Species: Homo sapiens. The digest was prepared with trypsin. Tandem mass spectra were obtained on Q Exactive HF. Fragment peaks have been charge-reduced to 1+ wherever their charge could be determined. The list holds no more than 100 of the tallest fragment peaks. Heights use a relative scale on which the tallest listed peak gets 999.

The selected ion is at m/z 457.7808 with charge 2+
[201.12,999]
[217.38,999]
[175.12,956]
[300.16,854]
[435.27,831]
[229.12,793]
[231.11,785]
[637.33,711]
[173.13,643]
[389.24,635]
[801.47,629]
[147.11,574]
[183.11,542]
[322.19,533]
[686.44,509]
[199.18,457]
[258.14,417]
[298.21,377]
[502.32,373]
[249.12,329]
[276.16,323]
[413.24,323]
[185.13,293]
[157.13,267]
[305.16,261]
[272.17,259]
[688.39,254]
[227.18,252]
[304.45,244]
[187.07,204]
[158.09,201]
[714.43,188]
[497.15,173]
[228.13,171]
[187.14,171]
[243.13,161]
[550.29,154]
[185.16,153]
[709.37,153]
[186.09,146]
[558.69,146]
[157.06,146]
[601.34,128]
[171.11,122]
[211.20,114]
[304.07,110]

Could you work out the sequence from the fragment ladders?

The 2+ precursor at m/z 457.7808 corresponds to a neutral mass of 913.547 Da.

Take water plus a proton (19.018) as the start and read the y series from the C-terminus:
y1 147.11: +128.09 = K
y2 276.16: +129.05 = E
y3 389.24: +113.08 = L/I
y4 502.32: +113.08 = L/I
y6 686.44: +184.12 = tentatively A + L/I, order unknown
y7 801.47: +115.03 = D
Last y -> MH+ (whole peptide): 113.08 = L/I

b ions, from the N-terminus, starting at a proton (1.007):
b2 229.12: +228.11 = tentatively D + L/I, or E + V, or M + P, order unknown
b3 300.16: +71.04 = A
b4 413.24: +113.08 = L/I

Record: peptide LDALLLEK, matched; mass 913.548 Da, calculated. The steps do not tell L from I, so the letters chosen there are not shown by the ladders.

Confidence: firm
Fragment matches:
147.11 y1
276.16 y2
389.24 y3
502.32 y4
686.44 y6
801.47 y7
229.12 b2
300.16 b3
413.24 b4
258.14 y2-H2O
201.12 a2
298.21 int(ALL)